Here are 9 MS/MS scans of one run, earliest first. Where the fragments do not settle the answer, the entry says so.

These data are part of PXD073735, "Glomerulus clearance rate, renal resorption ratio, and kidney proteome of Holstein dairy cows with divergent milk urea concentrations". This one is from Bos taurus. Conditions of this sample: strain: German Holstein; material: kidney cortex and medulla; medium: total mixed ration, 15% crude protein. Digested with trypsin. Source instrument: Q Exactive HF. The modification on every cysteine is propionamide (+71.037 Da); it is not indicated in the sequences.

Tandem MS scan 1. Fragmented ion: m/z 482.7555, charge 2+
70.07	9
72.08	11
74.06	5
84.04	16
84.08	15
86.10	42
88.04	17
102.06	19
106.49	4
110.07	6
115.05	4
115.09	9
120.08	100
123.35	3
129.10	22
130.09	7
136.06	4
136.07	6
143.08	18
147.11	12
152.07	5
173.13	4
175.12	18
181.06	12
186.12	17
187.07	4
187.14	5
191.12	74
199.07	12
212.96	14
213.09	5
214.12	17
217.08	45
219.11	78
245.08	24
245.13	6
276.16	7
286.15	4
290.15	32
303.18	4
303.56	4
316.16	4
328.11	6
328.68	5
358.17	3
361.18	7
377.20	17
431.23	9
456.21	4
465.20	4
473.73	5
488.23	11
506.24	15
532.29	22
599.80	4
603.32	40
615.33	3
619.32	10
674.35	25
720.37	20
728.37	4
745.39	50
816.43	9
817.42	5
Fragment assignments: none made
Suggested sequence: no confident match
Part of the spectrum fits: FAAAATQQR (2+, m/z 482.25): 175.12 y1; 219.11 b2; 290.15 b3; 303.18 y2; 361.18 b4; 431.23 y3; 532.29 y4; 603.32 y5; 674.35 y6; 745.39 y7; 816.43 y8

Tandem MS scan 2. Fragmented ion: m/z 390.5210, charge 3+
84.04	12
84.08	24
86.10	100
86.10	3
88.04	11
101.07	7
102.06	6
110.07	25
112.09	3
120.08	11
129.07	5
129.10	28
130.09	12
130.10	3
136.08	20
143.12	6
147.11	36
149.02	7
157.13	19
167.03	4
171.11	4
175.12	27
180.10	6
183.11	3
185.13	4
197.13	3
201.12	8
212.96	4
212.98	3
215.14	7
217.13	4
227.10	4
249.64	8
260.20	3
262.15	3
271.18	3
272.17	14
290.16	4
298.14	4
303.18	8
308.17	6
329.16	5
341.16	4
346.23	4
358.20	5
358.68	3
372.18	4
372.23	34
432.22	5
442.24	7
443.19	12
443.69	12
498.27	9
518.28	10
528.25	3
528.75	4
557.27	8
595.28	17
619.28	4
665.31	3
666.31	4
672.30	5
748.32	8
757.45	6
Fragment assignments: 175.12 y1 +R; 272.17 y2 +P; 498.27 y4 +PE; 249.64 y4^2; 329.16 b3 +RGD; 442.24 b4 +L; 557.27 b5 +D; 672.30 b6 +D; 595.28 y5-18; 298.14 y5-18^2; 84.04 immonium E-18; 86.10 immonium L/I; 88.04 immonium D; 102.06 immonium E; 112.09 immonium R-17
Suggested sequence: RGDLDDPEPR
Chance of being right: 65%

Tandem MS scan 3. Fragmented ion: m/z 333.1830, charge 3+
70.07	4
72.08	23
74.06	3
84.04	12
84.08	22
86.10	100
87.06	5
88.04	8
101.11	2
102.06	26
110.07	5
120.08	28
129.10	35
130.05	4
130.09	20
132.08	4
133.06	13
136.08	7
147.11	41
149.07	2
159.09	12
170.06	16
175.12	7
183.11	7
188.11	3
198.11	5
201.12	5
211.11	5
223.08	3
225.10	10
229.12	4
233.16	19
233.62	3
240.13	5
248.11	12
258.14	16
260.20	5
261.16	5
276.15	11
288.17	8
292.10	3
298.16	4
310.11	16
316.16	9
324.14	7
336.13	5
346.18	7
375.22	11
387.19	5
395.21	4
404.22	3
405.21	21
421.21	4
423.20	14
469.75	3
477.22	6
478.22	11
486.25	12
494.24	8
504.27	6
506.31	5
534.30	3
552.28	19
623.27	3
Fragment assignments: none made
Suggested sequence: no confident match

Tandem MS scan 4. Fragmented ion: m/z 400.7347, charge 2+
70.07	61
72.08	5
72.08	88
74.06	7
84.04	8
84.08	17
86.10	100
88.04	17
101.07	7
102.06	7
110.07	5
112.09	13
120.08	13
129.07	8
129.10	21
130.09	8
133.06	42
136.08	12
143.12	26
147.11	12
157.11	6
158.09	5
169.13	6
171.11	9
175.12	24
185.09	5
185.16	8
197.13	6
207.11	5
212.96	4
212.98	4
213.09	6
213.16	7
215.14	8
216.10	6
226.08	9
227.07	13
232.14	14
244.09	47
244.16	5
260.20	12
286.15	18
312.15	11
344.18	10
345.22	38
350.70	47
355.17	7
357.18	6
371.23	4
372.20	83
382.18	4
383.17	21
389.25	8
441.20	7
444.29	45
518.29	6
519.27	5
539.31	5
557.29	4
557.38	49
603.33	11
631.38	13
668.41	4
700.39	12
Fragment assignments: 175.12 y1 +R; 232.14 y2 +G; 345.22 y3 +L; 444.29 y4 +V; 557.38 y5 +L; 244.09 b2 +DQ; 357.18 b3 +L; 157.11 y1-18; 158.09 y1-17; 668.41 y6-17; 226.08 b2-18; 227.07 b2-17; 88.04 a1; 216.10 a2; 143.12 int LG-28; 171.11 int LG; 185.16 int LV-28; 213.16 int LV; 72.08 immonium V; 84.04 immonium Q-17; 86.10 immonium L/I; 101.07 immonium Q; 112.09 immonium R-17
Suggested sequence: DQLVLGR
Chance of being right: 80%

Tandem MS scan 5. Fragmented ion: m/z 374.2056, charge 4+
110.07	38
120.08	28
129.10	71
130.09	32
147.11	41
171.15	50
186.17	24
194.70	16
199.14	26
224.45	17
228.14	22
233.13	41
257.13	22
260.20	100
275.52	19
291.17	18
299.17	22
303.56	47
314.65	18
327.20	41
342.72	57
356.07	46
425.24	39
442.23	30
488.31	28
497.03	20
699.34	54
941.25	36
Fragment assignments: none made
Suggested sequence: no confident match

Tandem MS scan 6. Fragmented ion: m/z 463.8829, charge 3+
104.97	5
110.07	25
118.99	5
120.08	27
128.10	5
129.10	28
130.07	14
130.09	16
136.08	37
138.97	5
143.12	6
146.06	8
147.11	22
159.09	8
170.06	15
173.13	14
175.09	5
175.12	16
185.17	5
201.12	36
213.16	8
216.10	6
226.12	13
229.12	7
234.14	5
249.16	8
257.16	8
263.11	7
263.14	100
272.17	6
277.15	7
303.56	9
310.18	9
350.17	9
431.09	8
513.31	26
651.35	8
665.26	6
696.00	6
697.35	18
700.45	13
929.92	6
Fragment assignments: none made
Suggested sequence: no confident match

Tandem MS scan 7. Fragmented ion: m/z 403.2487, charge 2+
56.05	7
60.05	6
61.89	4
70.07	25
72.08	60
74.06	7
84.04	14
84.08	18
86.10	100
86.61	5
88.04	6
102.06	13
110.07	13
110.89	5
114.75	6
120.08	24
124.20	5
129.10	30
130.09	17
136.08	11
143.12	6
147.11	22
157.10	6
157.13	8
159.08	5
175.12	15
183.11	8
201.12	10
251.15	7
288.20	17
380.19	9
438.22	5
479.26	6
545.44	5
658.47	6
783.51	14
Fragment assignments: none made
Suggested sequence: unknown

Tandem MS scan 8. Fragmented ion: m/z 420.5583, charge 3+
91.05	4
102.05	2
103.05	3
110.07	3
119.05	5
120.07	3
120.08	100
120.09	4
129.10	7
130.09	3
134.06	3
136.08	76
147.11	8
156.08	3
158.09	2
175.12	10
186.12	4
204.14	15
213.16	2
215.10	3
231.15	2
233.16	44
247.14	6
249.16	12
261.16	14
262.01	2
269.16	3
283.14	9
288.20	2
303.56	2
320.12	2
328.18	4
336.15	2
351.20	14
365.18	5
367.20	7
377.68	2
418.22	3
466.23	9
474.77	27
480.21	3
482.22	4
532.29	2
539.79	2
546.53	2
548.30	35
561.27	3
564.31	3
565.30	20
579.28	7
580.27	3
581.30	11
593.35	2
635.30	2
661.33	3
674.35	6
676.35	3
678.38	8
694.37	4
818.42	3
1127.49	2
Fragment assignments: none made
Suggested sequence: no peptide assigned

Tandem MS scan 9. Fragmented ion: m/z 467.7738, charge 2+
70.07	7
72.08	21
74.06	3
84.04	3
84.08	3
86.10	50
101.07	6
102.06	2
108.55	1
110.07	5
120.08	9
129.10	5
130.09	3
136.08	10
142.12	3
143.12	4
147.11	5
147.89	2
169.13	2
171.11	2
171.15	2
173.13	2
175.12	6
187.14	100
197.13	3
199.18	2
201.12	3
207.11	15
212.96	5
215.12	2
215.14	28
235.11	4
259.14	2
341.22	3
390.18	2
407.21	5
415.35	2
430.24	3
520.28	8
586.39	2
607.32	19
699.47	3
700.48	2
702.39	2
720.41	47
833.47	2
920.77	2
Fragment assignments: 175.12 y1 +R; 407.21 y3 +MT; 520.28 y4 +L; 607.32 y5 +S; 720.41 y6 +L; 215.14 b2 +TI; 259.14 y2-17; 390.18 y3-17; 702.39 y6-18; 197.13 b2-18; 74.06 a1; 187.14 a2; 173.13 int LS-28; 201.12 int LS; 86.10 immonium L/I
Suggested sequence: TILSLMTR
Chance of being right: 90%
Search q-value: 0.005